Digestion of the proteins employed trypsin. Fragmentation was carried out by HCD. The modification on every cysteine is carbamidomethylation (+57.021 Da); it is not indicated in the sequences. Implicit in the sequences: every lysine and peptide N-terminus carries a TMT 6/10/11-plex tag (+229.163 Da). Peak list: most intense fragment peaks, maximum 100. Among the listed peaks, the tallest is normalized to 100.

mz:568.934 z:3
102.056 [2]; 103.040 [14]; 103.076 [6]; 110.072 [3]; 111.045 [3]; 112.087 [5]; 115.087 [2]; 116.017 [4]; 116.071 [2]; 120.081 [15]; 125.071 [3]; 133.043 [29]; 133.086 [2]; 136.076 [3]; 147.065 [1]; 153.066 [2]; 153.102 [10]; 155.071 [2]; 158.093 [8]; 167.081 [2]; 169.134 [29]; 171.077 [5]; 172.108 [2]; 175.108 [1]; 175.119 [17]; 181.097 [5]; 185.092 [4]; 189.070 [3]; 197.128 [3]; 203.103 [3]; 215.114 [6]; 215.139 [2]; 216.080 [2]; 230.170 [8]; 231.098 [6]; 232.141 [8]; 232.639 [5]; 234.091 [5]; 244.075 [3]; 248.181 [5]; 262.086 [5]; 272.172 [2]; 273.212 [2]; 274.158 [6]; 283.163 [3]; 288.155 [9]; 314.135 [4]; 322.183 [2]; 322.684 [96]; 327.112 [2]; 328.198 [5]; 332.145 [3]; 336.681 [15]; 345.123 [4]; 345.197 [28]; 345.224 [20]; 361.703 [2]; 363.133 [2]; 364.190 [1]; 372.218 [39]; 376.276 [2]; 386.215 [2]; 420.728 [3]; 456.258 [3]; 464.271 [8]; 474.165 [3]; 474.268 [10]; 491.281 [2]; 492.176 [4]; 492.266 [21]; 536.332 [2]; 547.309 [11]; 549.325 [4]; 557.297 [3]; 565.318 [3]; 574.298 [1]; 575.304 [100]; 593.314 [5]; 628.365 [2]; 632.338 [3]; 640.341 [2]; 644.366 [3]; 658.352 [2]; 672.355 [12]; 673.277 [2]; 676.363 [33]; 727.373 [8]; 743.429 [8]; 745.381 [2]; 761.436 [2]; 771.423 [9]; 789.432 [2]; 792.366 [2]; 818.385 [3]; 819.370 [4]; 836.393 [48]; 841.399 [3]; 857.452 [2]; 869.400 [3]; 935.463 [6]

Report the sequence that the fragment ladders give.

The precursor ion at m/z 568.934 carries charge 3+, so its neutral mass is 1703.780 Da.

y series from the C-terminal end, starting value H2O + H+ (19.018):
y1 175.119: +156.101 = R
y2 232.141: +57.022 = G
y3 345.224: +113.083 = L/I
y4 474.268: +129.044 = E
y6 676.363: +202.095 = perhaps A + M, or T + T (order unknown)
y7 836.393: +160.030 = C(+57.02)
y8 935.463: +99.070 = V
Delta (MH+ - last y): 769.32 = an unresolved gap

Starting from a proton (1.007), the b series reads from the N-terminus:
b1 345.197: +344.190 = D with the terminal +229.16
b2 492.266: +147.069 = F
b3 673.277: +181.011 = T(+79.97)
b5 869.400: +196.123 = perhaps P + V (order unknown)

Across the two ladders, b 673.277 to the complement of y 935.463: 97.05 = P

So far the sequence reads DFT(ph)PVC{202.095}ELGR, with masses in place of the unread parts. Leu and Ile weigh the same, so both are written L.

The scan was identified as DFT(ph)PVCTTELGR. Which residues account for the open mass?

The gap of 202.095 is TT, calculated 202.095.
Whole peptide: calculated 1703.779 Da, measured 1703.780.

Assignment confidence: 0.99
Assignments:
- 836.393: y7
- 676.363: y6
- 133.043: Imm-C(cam)
- 169.134: int PV-CO
- 345.197: b1
- 492.266: b2
- 345.224: y3
- 175.119: y1
- 120.081: Imm-F
- 672.355: b4-H3PO4
- 474.268: y4
- 771.423: b5-H3PO4
- 232.141: y2
- 230.170: tag ion
- 158.093: y1-NH3
- 464.271: a2
- 231.098: int TE
- 215.114: y2-NH3
- 935.463: y8
- 328.198: y3-NH3
- 234.091: int CT-CO
- 262.086: int CT
- 112.087: Imm-R-NH3
- 345.123: int CTT-H2O
- 185.092: int TT-H2O
- 819.370: y7-NH3
- 492.176: int CTTE
- 314.135: int TTE-H2O
- 203.103: int TT
- 332.145: int TTE
- 818.385: y7-H2O
- 244.075: int CT-H2O
- 197.128: int PV
- 456.258: y4-H2O
- 869.400: b5
- 363.133: int CTT
- 102.056: Imm-E
- 673.277: b3
- 658.352: y6-H2O
- 175.108: int TT-CO